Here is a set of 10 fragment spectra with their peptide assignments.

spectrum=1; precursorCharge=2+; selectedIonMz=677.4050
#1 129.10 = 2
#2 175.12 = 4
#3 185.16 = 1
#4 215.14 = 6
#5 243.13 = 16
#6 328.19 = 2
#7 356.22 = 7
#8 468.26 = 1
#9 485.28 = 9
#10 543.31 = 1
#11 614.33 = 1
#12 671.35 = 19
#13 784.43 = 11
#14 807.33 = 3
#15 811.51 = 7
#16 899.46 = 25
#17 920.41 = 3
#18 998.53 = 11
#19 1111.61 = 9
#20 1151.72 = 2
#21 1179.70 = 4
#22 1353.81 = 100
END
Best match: MAALRPLLLAER, strong, 90%
Calculated mass: 1352.7962 Da; Explained intensity: 48%; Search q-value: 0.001; Precursor neutral mass: 1352.795 Da; Residues whose order the peaks leave open: M1-A2, A3-R5, P6-E11
Fragment annotation: 175.12 y1; 543.31 b5; 811.51 y7; 1151.72 y10; 1179.70 b11; 1353.81 p

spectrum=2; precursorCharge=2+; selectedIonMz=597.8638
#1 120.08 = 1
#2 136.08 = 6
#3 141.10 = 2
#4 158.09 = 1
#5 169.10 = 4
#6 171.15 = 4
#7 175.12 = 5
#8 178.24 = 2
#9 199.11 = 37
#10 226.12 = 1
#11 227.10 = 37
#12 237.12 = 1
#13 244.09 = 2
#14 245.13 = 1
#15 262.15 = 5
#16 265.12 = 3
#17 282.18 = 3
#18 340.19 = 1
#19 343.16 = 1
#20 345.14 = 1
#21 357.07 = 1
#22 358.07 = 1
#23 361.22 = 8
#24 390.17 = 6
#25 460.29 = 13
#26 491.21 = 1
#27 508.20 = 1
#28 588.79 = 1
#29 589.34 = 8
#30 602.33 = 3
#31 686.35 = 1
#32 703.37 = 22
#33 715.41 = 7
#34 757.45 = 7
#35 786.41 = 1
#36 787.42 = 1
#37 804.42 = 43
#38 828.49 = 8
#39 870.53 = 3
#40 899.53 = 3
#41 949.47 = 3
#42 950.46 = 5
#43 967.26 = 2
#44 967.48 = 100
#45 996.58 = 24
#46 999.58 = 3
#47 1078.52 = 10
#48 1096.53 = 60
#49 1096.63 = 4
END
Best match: VVPALLQEGLR, strong, 90%
Calculated mass: 1193.7132 Da; Explained intensity: 12%; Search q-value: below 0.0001; Precursor neutral mass: 1193.713 Da; Residues whose order the peaks leave open: Q7-L10
Fragment annotation: 158.09 y1-NH3; 171.15 a2; 175.12 y1; 602.33 y5; 715.41 y6; 828.49 y7; 899.53 y8; 996.58 y9

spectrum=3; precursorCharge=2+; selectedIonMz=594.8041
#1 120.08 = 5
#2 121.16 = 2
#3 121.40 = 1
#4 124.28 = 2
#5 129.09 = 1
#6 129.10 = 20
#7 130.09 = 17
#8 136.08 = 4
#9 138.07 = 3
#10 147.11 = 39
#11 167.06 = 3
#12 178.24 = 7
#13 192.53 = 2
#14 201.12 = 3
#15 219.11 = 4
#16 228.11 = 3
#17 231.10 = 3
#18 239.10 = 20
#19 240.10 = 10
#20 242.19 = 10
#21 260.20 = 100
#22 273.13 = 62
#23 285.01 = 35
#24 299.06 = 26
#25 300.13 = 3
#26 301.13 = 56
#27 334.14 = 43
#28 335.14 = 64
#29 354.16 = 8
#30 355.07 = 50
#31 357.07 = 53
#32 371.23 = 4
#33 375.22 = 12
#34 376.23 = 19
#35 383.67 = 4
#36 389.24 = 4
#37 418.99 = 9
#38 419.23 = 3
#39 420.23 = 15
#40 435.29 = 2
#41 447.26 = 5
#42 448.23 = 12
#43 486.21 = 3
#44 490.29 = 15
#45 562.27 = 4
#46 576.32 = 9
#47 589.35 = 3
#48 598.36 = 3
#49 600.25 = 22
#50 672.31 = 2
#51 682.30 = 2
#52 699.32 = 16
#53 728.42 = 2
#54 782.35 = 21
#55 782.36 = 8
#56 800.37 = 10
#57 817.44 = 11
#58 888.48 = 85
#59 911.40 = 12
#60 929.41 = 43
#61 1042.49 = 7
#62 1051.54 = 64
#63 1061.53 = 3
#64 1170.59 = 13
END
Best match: HYANNVTELK, very strong, 99%
Calculated mass: 1187.5935 Da; Explained intensity: 58%; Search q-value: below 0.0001; Precursor neutral mass: 1187.594 Da; Residues whose order the peaks leave open: none
Fragment annotation: 129.10 y1-H2O; 130.09 y1-NH3; 136.08 imm. Y; 147.11 y1; 201.12 internal-VT; 231.10 internal-TE; 242.19 y2-H2O; 260.20 y2; 273.13 a2; 300.13 internal-ANN; 301.13 b2; 354.16 b3-H2O; 371.23 y3-H2O; 389.24 y3; 486.21 b4; 490.29 y4; 589.35 y5; 600.25 b5; 682.30 b6-NH3; 699.32 b6; 782.35 b7-H2O; 800.37 b7; 817.44 y7; 888.48 y8; 911.40 b8-H2O; 929.41 b8; 1042.49 b9; 1051.54 y9

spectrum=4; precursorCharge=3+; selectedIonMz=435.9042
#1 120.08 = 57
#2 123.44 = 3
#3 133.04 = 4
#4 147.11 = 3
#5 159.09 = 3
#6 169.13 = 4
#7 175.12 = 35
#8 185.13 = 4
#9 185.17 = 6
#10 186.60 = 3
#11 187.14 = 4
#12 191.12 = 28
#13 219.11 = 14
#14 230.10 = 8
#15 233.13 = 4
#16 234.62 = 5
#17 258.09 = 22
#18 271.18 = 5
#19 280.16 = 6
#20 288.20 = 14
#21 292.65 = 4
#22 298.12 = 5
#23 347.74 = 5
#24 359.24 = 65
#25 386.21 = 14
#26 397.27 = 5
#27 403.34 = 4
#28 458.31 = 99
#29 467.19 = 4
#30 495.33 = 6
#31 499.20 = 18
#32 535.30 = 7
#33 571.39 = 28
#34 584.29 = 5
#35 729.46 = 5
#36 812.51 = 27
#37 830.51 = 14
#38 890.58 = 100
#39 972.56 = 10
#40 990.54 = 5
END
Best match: FAPC[Carbamidomethyl]TGTIVALR, very strong, 99%
Calculated mass: 1304.6911 Da; Explained intensity: 67%; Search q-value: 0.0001; Precursor neutral mass: 1304.691 Da; Residues whose order the peaks leave open: F1-A2, G6-T7
Fragment annotation: 120.08 imm. F; 133.04 imm. C(cam); 175.12 y1; 185.13 internal-AL; 191.12 a2; 219.11 b2; 230.10 internal-PC[Carbamidomethyl]-CO; 258.09 internal-PC[Carbamidomethyl]; 271.18 y2-NH3; 288.20 y2; 359.24 y3; 458.31 y4; 535.30 y10-H2O++; 571.39 y5; 729.46 y7; 812.51 y8-H2O; 830.51 y8; 990.54 y9

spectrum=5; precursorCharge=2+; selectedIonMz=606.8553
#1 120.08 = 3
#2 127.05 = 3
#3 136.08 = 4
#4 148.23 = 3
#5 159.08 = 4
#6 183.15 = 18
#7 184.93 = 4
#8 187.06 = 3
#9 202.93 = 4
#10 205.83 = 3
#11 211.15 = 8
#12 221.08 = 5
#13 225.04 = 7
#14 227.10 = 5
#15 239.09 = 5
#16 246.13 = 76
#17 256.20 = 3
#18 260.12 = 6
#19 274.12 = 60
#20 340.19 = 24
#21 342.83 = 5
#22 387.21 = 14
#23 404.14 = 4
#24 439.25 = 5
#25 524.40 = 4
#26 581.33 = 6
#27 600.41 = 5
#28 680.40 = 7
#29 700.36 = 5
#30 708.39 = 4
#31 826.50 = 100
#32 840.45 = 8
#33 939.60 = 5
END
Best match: C[Carbamidomethyl]LIPELLQVK, strong, 90%
Calculated mass: 1211.6948 Da; Explained intensity: 76%; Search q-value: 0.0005; Precursor neutral mass: 1211.696 Da; Residues whose order the peaks leave open: C1-L2, P4-E5, L6-K10
Fragment annotation: 183.15 internal-IP-CO; 211.15 internal-IP; 227.10 internal-PE; 246.13 a2; 274.12 b2; 340.19 internal-IPE; 387.21 b3; 581.33 internal-PELLQ; 600.41 y5; 680.40 internal-PELLQV; 826.50 y7

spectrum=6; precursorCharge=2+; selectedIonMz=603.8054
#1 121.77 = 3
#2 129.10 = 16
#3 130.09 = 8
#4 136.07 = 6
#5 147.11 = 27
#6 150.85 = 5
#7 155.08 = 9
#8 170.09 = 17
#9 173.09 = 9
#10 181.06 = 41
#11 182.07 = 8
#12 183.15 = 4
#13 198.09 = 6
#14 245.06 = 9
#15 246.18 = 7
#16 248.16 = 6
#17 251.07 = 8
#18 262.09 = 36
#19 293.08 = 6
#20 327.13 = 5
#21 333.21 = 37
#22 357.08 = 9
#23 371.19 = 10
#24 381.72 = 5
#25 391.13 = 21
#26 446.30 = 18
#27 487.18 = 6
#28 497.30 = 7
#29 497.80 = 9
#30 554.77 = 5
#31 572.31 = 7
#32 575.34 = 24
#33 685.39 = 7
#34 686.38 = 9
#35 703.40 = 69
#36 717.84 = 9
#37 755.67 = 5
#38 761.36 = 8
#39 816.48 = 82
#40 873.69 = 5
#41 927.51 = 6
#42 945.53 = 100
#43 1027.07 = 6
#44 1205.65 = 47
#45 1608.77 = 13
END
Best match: NM[Oxidation]ELQEISVK, very strong, 99%
Calculated mass: 1205.5962 Da; Explained intensity: 66%; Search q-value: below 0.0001; Precursor neutral mass: 1205.596 Da; Residues whose order the peaks leave open: N1-M2
Fragment annotation: 129.10 y1-H2O; 130.09 y1-NH3; 147.11 y1; 198.09 b2-CH4SO; 245.06 b2-NH3; 246.18 y2; 262.09 b2; 327.13 b3-CH4SO; 333.21 y3; 371.19 internal-ELQ; 391.13 b3; 446.30 y4; 487.18 b4-NH3; 575.34 y5; 685.39 y6-H2O; 686.38 y6-NH3; 703.40 y6; 816.48 y7; 927.51 y8-H2O; 945.53 y8

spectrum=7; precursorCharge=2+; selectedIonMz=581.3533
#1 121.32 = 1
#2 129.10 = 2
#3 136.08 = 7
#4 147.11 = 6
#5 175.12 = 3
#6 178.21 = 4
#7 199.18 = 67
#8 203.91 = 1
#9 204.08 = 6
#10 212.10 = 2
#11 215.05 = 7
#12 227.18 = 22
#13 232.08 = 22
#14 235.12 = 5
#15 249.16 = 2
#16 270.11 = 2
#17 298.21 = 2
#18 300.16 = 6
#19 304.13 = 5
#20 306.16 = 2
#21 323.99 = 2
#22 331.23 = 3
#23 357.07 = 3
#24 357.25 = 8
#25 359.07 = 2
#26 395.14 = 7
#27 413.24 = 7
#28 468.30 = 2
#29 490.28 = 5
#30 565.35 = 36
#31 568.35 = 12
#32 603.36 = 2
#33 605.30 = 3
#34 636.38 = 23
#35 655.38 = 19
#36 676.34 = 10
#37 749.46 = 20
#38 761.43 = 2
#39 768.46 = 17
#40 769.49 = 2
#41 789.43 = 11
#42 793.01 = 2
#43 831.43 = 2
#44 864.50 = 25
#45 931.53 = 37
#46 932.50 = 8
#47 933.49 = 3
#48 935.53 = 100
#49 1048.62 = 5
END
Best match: LIADIAPHAIK, very strong, 99%
Calculated mass: 1160.6917 Da; Explained intensity: 61%; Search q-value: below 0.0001; Precursor neutral mass: 1160.692 Da; Residues whose order the peaks leave open: A9-I10
Fragment annotation: 129.10 y1-H2O; 147.11 y1; 199.18 a2; 227.18 b2; 235.12 internal-PH; 298.21 b3; 300.16 internal-IAD; 306.16 internal-APH; 331.23 y3; 413.24 b4; 468.30 y4; 565.35 y5; 636.38 y6; 749.46 y7; 864.50 y8; 935.53 y9; 1048.62 y10

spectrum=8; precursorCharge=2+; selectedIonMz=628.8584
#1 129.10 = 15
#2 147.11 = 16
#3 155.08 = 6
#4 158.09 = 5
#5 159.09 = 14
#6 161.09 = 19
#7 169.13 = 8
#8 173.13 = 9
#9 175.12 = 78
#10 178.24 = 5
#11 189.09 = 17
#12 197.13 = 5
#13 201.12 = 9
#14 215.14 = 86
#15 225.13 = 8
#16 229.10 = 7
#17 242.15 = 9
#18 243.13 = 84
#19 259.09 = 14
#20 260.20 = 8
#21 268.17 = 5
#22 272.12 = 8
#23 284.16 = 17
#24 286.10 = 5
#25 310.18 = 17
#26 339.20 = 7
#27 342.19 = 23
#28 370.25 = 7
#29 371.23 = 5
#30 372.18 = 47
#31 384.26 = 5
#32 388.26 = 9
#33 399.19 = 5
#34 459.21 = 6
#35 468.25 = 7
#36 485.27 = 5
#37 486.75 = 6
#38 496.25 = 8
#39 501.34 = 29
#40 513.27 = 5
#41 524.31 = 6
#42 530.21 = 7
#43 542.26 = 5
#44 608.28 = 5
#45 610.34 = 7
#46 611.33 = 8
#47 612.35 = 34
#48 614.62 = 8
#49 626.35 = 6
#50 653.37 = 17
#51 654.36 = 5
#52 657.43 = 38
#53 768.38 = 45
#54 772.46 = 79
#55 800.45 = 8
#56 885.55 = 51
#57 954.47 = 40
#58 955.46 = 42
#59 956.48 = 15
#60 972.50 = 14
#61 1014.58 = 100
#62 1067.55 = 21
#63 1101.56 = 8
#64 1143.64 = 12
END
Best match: LEEIDGVLQIK, very strong, 99%
Calculated mass: 1255.7024 Da; Explained intensity: 51%; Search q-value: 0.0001; Precursor neutral mass: 1255.702 Da; Residues whose order the peaks leave open: G6-V7
Fragment annotation: 129.10 y1-H2O; 147.11 y1; 215.14 a2; 225.13 b2-H2O; 242.15 internal-LQ; 243.13 b2; 259.09 internal-EE; 260.20 y2; 272.12 internal-DGV; 370.25 y3-H2O; 371.23 y3-NH3; 372.18 b3; 388.26 y3; 485.27 b4; 501.34 y4; 657.43 y6; 772.46 y7; 885.55 y8; 1014.58 y9; 1143.64 y10

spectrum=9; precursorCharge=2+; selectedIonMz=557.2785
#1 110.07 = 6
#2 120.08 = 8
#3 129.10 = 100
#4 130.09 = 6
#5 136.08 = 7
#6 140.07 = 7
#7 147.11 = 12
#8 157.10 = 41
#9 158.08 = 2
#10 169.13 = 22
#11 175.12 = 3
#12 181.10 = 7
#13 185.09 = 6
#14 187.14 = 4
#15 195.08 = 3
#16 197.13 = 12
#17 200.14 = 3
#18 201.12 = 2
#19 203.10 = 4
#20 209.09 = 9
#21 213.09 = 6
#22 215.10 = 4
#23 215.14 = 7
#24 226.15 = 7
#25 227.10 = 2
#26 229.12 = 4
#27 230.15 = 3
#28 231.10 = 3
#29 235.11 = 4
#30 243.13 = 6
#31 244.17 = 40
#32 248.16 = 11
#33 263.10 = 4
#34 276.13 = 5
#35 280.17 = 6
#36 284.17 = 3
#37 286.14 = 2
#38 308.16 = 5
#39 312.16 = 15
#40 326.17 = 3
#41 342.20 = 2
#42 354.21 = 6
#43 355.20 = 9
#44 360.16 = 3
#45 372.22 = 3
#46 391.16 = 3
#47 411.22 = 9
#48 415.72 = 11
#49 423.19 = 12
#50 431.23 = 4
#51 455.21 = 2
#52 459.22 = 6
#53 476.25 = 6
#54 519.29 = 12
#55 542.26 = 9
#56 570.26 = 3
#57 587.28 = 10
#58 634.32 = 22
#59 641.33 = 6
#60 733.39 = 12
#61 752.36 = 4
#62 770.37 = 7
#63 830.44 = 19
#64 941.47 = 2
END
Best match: ETIEVMYTK, very strong, 99%
Calculated mass: 1112.5424 Da; Explained intensity: 33%; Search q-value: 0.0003; Precursor neutral mass: 1112.542 Da; Residues whose order the peaks leave open: E1-T2
Fragment annotation: 129.10 y1-H2O; 130.09 y1-NH3; 136.08 imm. Y; 147.11 y1; 203.10 a2; 213.09 b2-H2O; 230.15 y2-H2O; 231.10 b2; 248.16 y2; 326.17 b3-H2O; 411.22 y3; 455.21 b4-H2O; 542.26 y4; 641.33 y5; 752.36 y6-H2O; 770.37 y6

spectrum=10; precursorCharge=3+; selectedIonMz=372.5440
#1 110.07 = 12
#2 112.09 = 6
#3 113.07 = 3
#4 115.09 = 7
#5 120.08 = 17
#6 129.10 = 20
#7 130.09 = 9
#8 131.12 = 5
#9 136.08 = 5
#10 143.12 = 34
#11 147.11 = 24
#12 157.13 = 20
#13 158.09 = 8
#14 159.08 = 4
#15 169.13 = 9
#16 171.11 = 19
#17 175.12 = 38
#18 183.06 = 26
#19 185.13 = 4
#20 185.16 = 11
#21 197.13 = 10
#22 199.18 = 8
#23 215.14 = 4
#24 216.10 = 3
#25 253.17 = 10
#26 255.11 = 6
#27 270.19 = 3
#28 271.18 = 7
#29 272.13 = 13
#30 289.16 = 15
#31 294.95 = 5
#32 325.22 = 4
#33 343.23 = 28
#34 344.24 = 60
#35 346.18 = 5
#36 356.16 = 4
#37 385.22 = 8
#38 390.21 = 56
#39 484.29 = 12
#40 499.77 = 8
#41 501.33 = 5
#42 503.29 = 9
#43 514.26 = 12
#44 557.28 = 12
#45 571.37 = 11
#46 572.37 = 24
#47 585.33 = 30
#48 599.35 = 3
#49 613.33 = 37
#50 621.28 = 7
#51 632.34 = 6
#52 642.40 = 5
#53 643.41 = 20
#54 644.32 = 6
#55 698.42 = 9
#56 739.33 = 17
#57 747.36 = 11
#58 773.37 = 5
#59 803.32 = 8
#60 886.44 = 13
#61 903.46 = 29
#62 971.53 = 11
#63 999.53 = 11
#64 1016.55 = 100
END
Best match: VLRDEITNR, very strong, 99%
Calculated mass: 1114.6095 Da; Explained intensity: 46%; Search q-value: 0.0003; Precursor neutral mass: 1114.610 Da; Residues whose order the peaks leave open: none
Fragment annotation: 112.09 imm. R-NH3; 158.09 y1-NH3; 175.12 y1; 185.16 a2; 272.13 y2-NH3; 289.16 y2; 385.22 internal-LRD; 390.21 y3; 484.29 b4; 499.77 y8-H2O++; 503.29 y4; 514.26 internal-LRDE; 585.33 a5; 613.33 b5; 632.34 y5; 747.36 y6; 886.44 y7-NH3; 903.46 y7; 999.53 y8-NH3; 1016.55 y8

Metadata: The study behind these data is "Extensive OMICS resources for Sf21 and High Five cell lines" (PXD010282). Organisms in this study: Spodoptera frugiperda and Trichoplusia ni. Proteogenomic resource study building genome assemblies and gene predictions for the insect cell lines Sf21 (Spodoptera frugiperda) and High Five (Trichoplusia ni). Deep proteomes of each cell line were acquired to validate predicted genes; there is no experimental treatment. Cleaved with trypsin. Where isotope peaks gave a fragment's charge, it was converted to its singly charged m/z.